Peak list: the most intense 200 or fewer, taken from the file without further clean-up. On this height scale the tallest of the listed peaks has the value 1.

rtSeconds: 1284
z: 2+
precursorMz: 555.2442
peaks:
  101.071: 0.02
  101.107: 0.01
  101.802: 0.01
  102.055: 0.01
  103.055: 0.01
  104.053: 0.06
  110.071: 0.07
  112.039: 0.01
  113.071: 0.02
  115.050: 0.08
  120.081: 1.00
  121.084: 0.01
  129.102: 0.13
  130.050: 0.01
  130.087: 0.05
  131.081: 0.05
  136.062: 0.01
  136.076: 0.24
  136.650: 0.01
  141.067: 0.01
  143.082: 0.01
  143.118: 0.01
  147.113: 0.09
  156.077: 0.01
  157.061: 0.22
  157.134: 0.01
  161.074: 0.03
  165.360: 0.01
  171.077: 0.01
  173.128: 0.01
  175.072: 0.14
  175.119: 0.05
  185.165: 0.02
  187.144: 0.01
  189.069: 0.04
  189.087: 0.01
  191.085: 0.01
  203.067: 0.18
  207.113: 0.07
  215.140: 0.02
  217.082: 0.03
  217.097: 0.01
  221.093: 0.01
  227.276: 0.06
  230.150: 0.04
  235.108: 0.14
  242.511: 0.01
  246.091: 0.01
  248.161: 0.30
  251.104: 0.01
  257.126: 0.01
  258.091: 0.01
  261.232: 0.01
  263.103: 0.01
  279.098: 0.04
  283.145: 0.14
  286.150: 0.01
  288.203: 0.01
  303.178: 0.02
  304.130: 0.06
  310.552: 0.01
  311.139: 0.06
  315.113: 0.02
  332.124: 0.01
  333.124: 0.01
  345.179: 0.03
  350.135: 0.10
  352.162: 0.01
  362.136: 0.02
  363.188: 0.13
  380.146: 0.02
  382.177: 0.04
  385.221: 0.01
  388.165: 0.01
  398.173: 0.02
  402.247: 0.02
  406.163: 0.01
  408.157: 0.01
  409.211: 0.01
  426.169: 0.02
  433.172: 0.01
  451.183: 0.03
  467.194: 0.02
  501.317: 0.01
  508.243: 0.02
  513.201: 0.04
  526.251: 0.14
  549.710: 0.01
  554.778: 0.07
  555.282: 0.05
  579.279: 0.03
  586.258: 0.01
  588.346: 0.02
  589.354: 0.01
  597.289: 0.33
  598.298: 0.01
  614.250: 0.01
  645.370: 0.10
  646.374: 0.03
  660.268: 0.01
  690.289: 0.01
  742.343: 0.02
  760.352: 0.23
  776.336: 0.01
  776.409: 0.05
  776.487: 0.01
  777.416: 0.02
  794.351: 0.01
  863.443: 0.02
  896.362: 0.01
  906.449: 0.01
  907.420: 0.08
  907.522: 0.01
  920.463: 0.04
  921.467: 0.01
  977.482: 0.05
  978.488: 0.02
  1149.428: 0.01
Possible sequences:
1) SDFYAYDTK	99%
Mass error: +2.3 ppm; Explained intensity: 69%; Cleavages seen: 7 of 8; Order not shown by the fragments: S1-D2
Labelled peaks:
m/z 120.081: immonium F
m/z 597.289: y5+
m/z 248.161: y2+
m/z 136.076: immonium Y
m/z 760.352: y6+
m/z 203.067: b2+
m/z 235.108: int. YA
m/z 283.145: int. FY-CO
m/z 526.251: y4+
m/z 175.072: a2+
m/z 363.188: y3+
m/z 129.102: y1-H2O+
m/z 350.135: b3+
m/z 147.113: y1+
m/z 907.420: y7+
m/z 207.113: int. YA-CO
m/z 311.139: int. FY
m/z 130.087: y1-NH3+
m/z 382.177: int. FYA
m/z 230.150: y2-H2O+
m/z 279.098: int. YD
m/z 513.201: b4+
m/z 451.183: int. AYDT
m/z 217.082: int. DT
m/z 345.179: y3-H2O+
m/z 579.279: y5-H2O+
m/z 362.136: int. YDT-H2O
m/z 380.146: int. YDT
m/z 742.343: y6-H2O+
m/z 398.173: int. YAY
m/z 508.243: y4-H2O+
m/z 426.169: int. DFY
m/z 332.124: b3-H2O+
m/z 189.087: int. DT-CO
m/z 263.103: int. DF
m/z 101.107: immonium K
m/z 121.084: immonium F isotope
m/z 251.104: int. YD-CO

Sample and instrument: The digesting enzyme was trypsin. Fragmented using HCD.